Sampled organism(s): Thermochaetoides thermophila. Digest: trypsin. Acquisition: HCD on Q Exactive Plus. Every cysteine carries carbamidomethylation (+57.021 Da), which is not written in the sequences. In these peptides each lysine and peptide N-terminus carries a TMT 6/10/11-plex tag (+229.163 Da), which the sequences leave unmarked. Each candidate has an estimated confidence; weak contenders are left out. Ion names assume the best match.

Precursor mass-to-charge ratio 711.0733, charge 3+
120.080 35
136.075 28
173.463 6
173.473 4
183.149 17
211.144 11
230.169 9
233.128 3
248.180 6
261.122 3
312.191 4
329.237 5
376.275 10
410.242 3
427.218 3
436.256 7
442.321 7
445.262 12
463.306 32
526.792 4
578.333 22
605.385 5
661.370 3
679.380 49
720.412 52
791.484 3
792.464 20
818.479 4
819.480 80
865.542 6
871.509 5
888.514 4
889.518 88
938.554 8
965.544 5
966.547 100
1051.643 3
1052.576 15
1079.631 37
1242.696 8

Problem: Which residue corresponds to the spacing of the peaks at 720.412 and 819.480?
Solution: Peak-to-peak difference 99.068; matches valine (V), residue mass 99.068.

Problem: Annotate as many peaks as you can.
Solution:
| m/z | ion |
|---|---|
| 120.080 | imm(F) |
| 136.075 | imm(Y) |
| 183.149 | int. PL-CO |
| 211.144 | int. PL |
| 230.169 | tag ion |
| 233.128 | int. YP-CO |
| 261.122 | int. YP |
| 312.191 | int. PLT |
| 329.237 | b1 |
| 376.275 | y1 |
| 427.218 | int. PLTD |
| 436.256 | y6-H2O 2+ |
| 442.321 | b2 |
| 445.262 | y6 2+ |
| 463.306 | y2 |
| 526.792 | y7 2+ |
| 578.333 | y3 |
| 605.385 | b3 |
| 661.370 | y4-H2O |
| 679.380 | y4 |
| 720.412 | b4 |
| 791.484 | a5 |
| 792.464 | y5 |
| 819.480 | b5 |
| 871.509 | y6-H2O |
| 889.518 | y6 |
| 938.554 | a6 |
| 966.547 | b6 |
| 1052.576 | y7 |
| 1079.631 | b7 |
| 1242.696 | b8 |

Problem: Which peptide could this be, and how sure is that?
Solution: VLYDVFIYPLTDSK [confident]

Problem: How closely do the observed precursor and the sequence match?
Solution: The m/z should be 711.0746 in theory, so the error is -1.8 ppm.

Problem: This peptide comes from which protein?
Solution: Iron-sulfur cluster assembly factor IBA57 homolog, mitochondrial (CTHT_0070650, G0SHN3, Chaetomium thermophilum), residues 138 to 151.

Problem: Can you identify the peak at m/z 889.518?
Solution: m/z 889.518 represents y6, namely the last 6 residues (PLTDSK), charge 1+.